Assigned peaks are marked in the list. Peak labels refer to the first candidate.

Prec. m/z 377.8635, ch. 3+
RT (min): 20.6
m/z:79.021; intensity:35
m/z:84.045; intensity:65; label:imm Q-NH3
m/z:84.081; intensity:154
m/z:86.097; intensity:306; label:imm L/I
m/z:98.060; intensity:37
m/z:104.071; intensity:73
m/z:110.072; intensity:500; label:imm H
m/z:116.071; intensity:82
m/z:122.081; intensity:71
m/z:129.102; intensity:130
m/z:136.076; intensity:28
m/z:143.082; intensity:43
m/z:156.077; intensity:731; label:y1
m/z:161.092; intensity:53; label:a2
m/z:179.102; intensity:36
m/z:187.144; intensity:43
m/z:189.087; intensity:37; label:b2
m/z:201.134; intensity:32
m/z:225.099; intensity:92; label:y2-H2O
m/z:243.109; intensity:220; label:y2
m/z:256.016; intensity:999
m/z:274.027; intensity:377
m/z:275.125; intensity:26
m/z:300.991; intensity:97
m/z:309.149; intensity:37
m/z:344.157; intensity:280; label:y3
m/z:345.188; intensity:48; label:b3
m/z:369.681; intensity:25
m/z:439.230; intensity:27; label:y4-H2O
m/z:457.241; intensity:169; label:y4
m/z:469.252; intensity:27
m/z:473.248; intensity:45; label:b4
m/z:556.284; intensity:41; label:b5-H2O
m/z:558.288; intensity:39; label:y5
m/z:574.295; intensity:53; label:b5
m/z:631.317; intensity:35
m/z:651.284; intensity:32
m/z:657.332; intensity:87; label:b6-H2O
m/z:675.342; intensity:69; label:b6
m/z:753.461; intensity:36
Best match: STRQTTITSH (prob. 99%)
Calculated mass: 1130.5680 Da
Protein: DNA (cytosine-5)-methyltransferase 1 (DNMT1, P26358)
Protein's organism: Homo sapiens
Precursor neutral mass: 1130.569 Da

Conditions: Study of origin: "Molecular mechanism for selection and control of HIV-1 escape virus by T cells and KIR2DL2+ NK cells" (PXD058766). Species in the dataset: Homo sapiens and Human immunodeficiency virus 1. Sample details: strain: CD4.221-C*12:02; material: B lymphoblastoid cells; treatment: HIV-1 NL4-3 PolV472A infection; genotype: virus Pol V472A mutant; time: 3 days post infection; extract: HLA class I peptides (W6/32 immunoprecipitation); fraction: odd fraction pool. Protease treatment was omitted before the peptides were measured. Acquisition instrument: Q Exactive HF.